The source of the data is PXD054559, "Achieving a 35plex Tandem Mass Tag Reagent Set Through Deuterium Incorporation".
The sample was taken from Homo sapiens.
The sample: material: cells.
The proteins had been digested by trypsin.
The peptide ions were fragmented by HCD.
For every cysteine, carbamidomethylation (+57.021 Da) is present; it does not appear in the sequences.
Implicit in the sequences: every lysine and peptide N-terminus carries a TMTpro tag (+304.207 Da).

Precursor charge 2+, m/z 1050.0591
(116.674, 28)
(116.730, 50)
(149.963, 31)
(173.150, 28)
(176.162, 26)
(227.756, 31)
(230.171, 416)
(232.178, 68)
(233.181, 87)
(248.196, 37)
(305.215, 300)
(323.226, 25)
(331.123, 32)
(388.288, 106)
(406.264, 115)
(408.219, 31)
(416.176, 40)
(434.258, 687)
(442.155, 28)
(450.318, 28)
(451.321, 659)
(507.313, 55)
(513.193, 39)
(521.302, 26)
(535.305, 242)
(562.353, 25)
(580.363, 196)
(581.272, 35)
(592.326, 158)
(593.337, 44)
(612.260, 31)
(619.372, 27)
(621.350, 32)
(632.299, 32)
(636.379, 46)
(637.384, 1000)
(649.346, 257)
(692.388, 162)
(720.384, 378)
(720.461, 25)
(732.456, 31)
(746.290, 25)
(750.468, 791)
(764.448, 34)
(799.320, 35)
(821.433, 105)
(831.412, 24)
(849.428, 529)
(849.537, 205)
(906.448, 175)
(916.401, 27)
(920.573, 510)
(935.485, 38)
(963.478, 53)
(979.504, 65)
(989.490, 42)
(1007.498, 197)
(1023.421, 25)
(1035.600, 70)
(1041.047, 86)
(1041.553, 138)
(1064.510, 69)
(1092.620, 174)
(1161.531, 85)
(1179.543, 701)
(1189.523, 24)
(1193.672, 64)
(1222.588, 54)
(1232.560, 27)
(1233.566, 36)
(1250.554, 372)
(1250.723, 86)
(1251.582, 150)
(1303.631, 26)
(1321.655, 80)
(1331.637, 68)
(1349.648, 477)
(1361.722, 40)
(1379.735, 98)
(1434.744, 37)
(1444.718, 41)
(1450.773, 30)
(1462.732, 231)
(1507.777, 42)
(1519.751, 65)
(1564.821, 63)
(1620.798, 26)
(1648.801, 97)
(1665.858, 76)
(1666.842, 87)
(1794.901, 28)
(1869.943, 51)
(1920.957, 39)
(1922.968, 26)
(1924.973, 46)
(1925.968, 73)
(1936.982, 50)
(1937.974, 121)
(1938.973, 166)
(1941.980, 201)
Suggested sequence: ETGGAEGTGDAVLGEK, 0.99
Mods: only the fixed ones
Elemental formula: C76[13C]14H149N19[15N]4O33
Error: -0.1 ppm
Matched intensity: 75%
Cleavages seen: 15 of 15
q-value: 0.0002
Protein's organism: Homo sapiens
Neutral mass: 2098.104 Da
Residues whose order the peaks leave open: none
Annotation: y1+ 451.321, y2+ 580.363, y3+ 637.384, y4+ 750.468, y5+ 849.537, y6+ 920.573, y7+ 1035.600, y8+ 1092.620, y9+ 1193.672, y11+ 1379.735, y12+ 1450.773, y14+ 1564.821, y15+ 1665.858, b1+ 434.258, b2+ 535.305, b3+ 592.326, b4+ 649.346, b5+ 720.384, b6+ 849.428, b7+ 906.448, b8+ 1007.498, b9+ 1064.510, b10+ 1179.543, b12+ 1349.648, b13+ 1462.732, b14+ 1519.751, b15+ 1648.801, y2-H2O+ 562.353, y3-H2O+ 619.372, y4-H2O+ 732.456, y11-H2O+ 1361.722, b6-H2O+ 831.412, b8-H2O+ 989.490, b10-H2O+ 1161.531, b11-H2O+ 1232.560, b12-H2O+ 1331.637, b13-H2O+ 1444.718, a1+ 406.264, a2+ 507.313, a4+ 621.350, a5+ 692.388, a6+ 821.433, a8+ 979.504, a12+ 1321.655, a13+ 1434.744, a15+ 1620.798, precursor-H2O++ 1041.047, precursor-NH3++ 1041.553, int(GTGD) 331.123, tag ion 305.215, b11-H2O+ M+1 1233.566